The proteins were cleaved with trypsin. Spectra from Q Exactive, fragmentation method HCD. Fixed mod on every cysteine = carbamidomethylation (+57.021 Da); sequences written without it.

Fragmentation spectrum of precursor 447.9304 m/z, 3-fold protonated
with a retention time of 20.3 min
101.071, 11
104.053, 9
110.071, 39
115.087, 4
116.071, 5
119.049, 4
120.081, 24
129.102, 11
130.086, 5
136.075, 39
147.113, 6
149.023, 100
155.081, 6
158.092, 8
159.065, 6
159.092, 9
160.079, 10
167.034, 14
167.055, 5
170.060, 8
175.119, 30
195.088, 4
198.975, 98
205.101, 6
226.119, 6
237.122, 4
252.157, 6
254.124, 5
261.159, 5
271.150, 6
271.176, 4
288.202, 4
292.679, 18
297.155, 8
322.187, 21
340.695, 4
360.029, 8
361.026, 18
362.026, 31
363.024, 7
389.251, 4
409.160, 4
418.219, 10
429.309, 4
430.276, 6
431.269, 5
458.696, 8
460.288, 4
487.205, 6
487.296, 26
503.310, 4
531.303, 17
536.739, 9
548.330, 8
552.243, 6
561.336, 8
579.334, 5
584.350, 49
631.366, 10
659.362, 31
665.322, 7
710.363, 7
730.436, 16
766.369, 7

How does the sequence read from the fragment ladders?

The 3+ precursor at m/z 447.9304 corresponds to a neutral mass of 1340.769 Da.

y series, C-terminal residue first, counted from water plus a proton (19.018):
y1 175.119: +156.101 = R
y2 288.202: +113.083 = L/I
y4 430.276: +142.074 = a gap consistent with A + A
y5 487.296: +57.020 = G
y6 584.350: +97.054 = P
What is left from the last y ion to MH+: 757.43 = a gap that this step does not resolve

The b-ion series, read from the N-terminus, with a start of 1.007 (one proton):
b2 271.150: +270.143 = a gap that fits N + R (order open)
b3 418.219: +147.069 = F
b4 531.303: +113.084 = L/I
b5 659.362: +128.059 = Q

Between the cleavages of b 659.362 and y 584.350, by the precursor mass: 99.07 = V

Combined: [270.143 Da]FLQVPG[142.074 Da]LR. These steps give only the mass of each gap. Read L as L or I.

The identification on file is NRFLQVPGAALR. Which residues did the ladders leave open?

270.143 Da is NR, whose residues add up to 270.144.
142.074 Da is AA, whose residues add up to 142.074.
Calculated mass 1340.768 Da; observed 1340.769 Da.

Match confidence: firm
Assigned peaks:
y1 175.119
y2 288.202
y4 430.276
y5 487.296
y6 584.350
y6²⁺ 292.679
b2 271.150
b3 418.219
b4 531.303
b5 659.362
y1-NH3 158.092
y2-NH3 271.176
b2-NH3 254.124
a4 503.310
a5 631.366
PGA internal 226.119
PGAA internal 297.155
imm Q 101.071
imm F 120.081